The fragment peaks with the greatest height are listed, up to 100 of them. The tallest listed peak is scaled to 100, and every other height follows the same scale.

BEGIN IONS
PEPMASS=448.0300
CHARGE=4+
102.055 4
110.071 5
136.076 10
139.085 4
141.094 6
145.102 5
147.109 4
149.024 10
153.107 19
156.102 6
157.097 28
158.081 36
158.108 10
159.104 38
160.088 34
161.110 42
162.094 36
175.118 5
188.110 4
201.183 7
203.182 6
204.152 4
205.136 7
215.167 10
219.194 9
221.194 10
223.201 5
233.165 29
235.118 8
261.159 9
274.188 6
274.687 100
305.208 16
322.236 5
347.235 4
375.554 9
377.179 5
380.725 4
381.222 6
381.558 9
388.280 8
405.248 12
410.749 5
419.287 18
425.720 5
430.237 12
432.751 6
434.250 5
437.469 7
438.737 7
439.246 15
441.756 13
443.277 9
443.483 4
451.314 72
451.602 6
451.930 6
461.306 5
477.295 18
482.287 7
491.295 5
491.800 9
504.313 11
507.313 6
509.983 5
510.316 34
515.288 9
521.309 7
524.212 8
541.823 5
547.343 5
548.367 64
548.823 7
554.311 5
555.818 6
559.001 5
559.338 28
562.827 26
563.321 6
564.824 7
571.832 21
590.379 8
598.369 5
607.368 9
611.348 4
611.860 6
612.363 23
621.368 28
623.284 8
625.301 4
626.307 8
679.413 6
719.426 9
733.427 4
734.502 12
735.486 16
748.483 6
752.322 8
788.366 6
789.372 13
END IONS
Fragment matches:
451.31: y1+ +K[iTRAQ8plex]
548.37: y2+ +P
274.69: y2++
748.48: y4+ +TV
443.28: y5++ +H
491.80: y6++ +P
548.82: y7++ +N
510.32: y8+++ +K[iTRAQ8plex]
559.34: y9+++ +F
261.16: b2+ +LF
347.24: b3++ +K[iTRAQ8plex]
521.31: b6++ +NPH
571.83: b7++ +T
381.56: b7+++
621.37: b8++ +V
562.83: b7-H2O++
563.32: b7-NH3++
612.36: b8-H2O++
233.17: a2+
110.07: H immonium
Candidates, best first: {"LFK[iTRAQ8plex]NPHTVPK[iTRAQ8plex]": "99%"}
Mods: an iTRAQ 8-plex tag on K3 and an iTRAQ 8-plex tag on K10
Chemical formula: C70[13C]14H137N21[15N]2O19
Calculated mass: 1788.0871 Da
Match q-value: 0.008
Taxon: Phaeodactylum tricornutum

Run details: Species sampled: Phaeodactylum tricornutum. Experimental condition: material: cells. Proteins were subjected to digestion with trypsin. Note that the instrument was LTQ Orbitrap Velos.